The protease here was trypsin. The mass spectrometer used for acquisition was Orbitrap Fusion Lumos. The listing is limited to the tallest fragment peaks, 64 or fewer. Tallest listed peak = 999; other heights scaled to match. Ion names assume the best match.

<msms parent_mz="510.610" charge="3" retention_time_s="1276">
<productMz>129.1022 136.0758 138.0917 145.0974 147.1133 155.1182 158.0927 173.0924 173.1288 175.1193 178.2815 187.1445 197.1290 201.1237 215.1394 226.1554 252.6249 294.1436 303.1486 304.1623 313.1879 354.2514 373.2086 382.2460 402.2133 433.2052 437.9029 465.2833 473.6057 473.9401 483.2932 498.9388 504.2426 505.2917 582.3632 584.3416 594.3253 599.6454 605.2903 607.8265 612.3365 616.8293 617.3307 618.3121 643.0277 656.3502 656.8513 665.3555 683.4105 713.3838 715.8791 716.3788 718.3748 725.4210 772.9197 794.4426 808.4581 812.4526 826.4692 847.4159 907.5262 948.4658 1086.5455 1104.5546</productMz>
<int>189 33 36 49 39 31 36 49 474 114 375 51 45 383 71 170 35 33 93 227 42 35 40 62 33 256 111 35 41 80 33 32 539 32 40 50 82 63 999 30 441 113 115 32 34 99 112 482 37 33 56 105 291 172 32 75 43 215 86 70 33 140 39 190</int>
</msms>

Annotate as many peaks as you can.
y1 +R: 175.1193
y2 +E: 304.1623
y3 +E: 433.2052
y4 +A: 504.2426
y4++: 252.6249
y5 +T: 605.2903
y5++: 303.1486
y6 +L: 718.3748
y7 +E: 847.4159
y8 +T: 948.4658
y10 +GV: 1104.5546
y11++ +K: 616.8293
y12++ +P: 665.3555
y13++ +T: 715.8791
b2 +VT: 201.1237
b5 +PKG: 483.2932
b6 +V: 582.3632
b7 +T: 683.4105
b8 +E: 812.4526
y1-NH3: 158.0927
y5-H2O++: 294.1436
y10-H2O: 1086.5455
y11-H2O++: 607.8265
y12-H2O++: 656.3502
b5-H2O: 465.2833
b8-H2O: 794.4426
b9-H2O: 907.5262
a2: 173.1288
internal-TA-CO: 145.0974
internal-TA: 173.0924
internal-LT-CO: 187.1445
internal-LT-H2O: 197.1290
internal-LT: 215.1394
internal-PK: 226.1554
internal-PKGV: 382.2460
internal-PKGVTE: 612.3365
y11++ 13C: 617.3307
y12-H2O++ 13C: 656.8513

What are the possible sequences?
VTPKGVTELTAEER 0.99